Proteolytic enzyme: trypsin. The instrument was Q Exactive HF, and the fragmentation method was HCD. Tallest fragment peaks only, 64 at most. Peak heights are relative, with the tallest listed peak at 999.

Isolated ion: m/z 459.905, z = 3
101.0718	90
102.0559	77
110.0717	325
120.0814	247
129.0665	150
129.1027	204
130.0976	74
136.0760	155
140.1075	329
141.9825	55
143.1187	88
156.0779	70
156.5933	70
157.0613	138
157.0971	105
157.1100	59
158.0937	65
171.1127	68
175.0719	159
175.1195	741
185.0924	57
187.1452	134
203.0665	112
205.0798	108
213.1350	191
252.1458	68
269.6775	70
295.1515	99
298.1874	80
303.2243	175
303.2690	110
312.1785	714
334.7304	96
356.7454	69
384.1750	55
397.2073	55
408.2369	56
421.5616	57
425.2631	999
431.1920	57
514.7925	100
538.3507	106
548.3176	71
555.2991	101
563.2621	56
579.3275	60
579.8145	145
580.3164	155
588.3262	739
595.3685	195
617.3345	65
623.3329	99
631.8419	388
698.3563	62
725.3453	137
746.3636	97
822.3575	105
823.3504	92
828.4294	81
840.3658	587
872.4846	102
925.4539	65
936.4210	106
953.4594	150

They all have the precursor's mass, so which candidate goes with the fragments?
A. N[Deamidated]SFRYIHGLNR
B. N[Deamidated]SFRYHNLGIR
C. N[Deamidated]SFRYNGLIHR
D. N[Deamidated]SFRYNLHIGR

The answer is N[Deamidated]SFRYNGLIHR, option C. Matched b and y ions: 6 for A, 6 for B, 14 for C and 8 for D.

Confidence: confident, 99%
Peak identities:
- 110.0717: imm(H)
- 120.0814: imm(F)
- 136.0760: imm(Y)
- 143.1187: GL-CO internal
- 156.5933: y2++
- 157.1100: y1-H2O
- 158.0937: y1-NH3
- 171.1127: GL internal
- 175.0719: a2
- 175.1195: y1
- 203.0665: b2
- 213.1350: y3++
- 269.6775: y4++
- 295.1515: y2-NH3
- 298.1874: y5++
- 312.1785: y2
- 408.2369: y3-NH3
- 421.5616: y10+++
- 425.2631: y3
- 514.7925: y8++
- 538.3507: y4
- 579.8145: y9-NH3++
- 580.3164: y9-NH3++ 13C
- 588.3262: y9++
- 595.3685: y5
- 623.3329: y10-NH3++
- 631.8419: y10++
- 822.3575: b7-H2O
- 840.3658: b7
- 936.4210: b8-NH3